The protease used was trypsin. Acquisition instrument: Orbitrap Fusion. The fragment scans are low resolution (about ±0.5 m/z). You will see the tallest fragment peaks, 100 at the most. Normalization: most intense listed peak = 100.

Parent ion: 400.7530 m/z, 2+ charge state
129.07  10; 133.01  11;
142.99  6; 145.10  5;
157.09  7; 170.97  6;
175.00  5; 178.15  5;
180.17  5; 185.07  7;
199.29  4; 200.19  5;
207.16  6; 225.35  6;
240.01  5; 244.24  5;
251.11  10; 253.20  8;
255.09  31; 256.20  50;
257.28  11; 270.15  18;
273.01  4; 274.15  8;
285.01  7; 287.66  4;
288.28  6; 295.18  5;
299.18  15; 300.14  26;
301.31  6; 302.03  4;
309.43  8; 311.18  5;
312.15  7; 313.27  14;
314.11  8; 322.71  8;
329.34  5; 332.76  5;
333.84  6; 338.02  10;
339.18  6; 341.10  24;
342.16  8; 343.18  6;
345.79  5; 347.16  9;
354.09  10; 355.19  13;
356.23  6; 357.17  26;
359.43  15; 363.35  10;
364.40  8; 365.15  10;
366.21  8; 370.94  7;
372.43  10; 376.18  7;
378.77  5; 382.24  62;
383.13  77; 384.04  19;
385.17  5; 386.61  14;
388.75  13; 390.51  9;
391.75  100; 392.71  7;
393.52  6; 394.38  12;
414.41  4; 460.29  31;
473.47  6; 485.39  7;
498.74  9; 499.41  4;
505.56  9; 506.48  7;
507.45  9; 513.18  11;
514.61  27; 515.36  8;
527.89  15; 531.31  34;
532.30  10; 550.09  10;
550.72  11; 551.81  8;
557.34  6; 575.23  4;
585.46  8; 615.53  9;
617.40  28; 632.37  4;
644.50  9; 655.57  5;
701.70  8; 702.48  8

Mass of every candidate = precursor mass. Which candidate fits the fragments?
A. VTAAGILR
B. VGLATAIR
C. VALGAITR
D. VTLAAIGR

The answer is B. The counts of b and y ions that match are 5 for A, 12 for B, 5 for C and 5 for D.

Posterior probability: 0.99
Marked peaks: 129.07 -> a2; 175.00 -> y1; 270.15 -> b3; 288.28 -> y2; 341.10 -> b4; 391.75 -> parent-H2O++; 460.29 -> y4; 513.18 -> b6; 531.31 -> y5; 532.30 -> y5 M+1; 644.50 -> y6